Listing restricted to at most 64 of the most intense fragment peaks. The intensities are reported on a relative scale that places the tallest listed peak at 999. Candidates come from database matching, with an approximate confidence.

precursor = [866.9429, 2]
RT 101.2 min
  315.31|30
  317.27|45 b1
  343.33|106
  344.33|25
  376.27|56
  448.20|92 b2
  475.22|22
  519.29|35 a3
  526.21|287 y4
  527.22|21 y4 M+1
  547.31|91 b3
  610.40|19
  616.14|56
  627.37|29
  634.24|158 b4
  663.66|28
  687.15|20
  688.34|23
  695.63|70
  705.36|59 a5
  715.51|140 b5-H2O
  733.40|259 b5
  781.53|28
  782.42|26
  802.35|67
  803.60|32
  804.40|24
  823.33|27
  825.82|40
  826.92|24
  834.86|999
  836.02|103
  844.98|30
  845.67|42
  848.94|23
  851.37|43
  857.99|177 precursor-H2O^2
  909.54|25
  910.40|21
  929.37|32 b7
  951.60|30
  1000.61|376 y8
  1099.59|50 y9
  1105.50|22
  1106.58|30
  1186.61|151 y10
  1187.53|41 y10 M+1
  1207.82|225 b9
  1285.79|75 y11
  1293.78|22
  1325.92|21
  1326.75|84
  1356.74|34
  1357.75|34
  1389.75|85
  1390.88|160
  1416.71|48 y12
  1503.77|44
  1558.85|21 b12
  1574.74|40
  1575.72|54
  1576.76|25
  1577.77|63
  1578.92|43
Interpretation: (tmt)-SMVSVPVYDSYTR
Confidence: 99%
Could also be: none in contention
Mass error: +0.5 ppm
Share of listed intensity explained: 46%
Bond coverage: 8 of 12
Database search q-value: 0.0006
Protein match: Long chain acyl-CoA synthetase 7 (PAPYR_3530, A0ABQ8UMS4)
Protein's organism: Paratrimastix pyriformis
Measured neutral mass: 1731.871 Da
Order not shown by the fragments: P6-V7, Y8-D9, S10-T12

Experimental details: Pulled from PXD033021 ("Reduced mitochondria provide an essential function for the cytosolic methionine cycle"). Organism(s): Paratrimastix pyriformis. The sample: material: cells; tmt channels: differential centrifugation subcellular fractions (LOPIT). Cleavage enzyme: trypsin. Instrument: Orbitrap Fusion (fragmentation by CID). The fragment scans are low resolution (about ±0.5 m/z).